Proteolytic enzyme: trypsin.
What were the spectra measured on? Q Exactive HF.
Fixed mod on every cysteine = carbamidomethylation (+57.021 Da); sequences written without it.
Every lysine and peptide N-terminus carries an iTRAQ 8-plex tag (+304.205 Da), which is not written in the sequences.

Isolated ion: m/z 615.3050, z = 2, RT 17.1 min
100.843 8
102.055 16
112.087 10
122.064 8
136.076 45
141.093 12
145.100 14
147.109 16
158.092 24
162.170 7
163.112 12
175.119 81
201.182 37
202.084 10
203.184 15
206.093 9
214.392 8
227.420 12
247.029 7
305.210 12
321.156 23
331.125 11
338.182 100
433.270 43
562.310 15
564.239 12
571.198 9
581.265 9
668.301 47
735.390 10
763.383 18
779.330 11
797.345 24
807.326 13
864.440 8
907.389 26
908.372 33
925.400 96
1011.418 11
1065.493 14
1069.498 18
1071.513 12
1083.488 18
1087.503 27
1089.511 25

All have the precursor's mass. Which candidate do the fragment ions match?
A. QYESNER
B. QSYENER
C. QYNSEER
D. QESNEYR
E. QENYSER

Option D.

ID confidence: 99%
Labelled peaks: 175.119 is y1; 338.182 is y2; 581.265 is y4; 668.301 is y5; 797.345 is y6; 433.270 is b1; 562.310 is b2; 763.383 is b4; 158.092 is y1-NH3; 321.156 is y2-NH3; 564.239 is y4-NH3; 779.330 is y6-H2O; 735.390 is a4; 202.084 is internal SN; 331.125 is internal ESN; 102.055 is imm(E); 112.087 is imm(R-NH3); 136.076 is imm(Y); 305.210 is cleaved tag